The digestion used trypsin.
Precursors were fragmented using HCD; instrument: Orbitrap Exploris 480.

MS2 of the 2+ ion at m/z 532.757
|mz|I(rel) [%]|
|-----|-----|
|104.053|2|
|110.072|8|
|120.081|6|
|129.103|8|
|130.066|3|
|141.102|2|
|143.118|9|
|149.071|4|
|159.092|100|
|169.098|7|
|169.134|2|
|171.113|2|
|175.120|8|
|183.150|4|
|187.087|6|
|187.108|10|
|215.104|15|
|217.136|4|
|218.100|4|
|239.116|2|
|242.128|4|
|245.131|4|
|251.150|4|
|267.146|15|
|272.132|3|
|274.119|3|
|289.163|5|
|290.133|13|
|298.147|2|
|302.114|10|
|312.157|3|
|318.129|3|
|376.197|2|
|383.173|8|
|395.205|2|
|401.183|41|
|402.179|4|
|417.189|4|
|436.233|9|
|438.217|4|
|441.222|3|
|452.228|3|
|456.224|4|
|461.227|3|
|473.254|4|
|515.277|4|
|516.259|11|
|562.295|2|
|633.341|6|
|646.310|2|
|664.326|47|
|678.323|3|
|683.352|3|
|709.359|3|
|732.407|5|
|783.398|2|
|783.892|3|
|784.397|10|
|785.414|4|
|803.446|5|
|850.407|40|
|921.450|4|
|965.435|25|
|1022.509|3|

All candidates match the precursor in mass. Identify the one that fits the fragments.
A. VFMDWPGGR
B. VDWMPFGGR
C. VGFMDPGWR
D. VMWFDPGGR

B
Per candidate, the matched b and y ions number 3 for A, 9 for B, 3 for C and 4 for D.

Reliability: near certain
Peaks accounted for: [(159.092, "immonium W"), (664.326, "y6"), (401.183, "b3"), (850.407, "y7"), (965.435, "y8"), (267.146, "y5^2+"), (215.104, "b2"), (290.133, "int WM-CO"), (516.259, "y5-NH3"), (302.114, "int DW"), (187.108, "a2"), (436.233, "y4"), (383.173, "b3-H2O"), (175.120, "y1"), (120.081, "immonium F"), (289.163, "y3"), (417.189, "y7-NH3^2+"), (217.136, "int PF-CO"), (245.131, "int PF"), (274.119, "int DW-CO"), (318.129, "int WM"), (104.053, "immonium M")]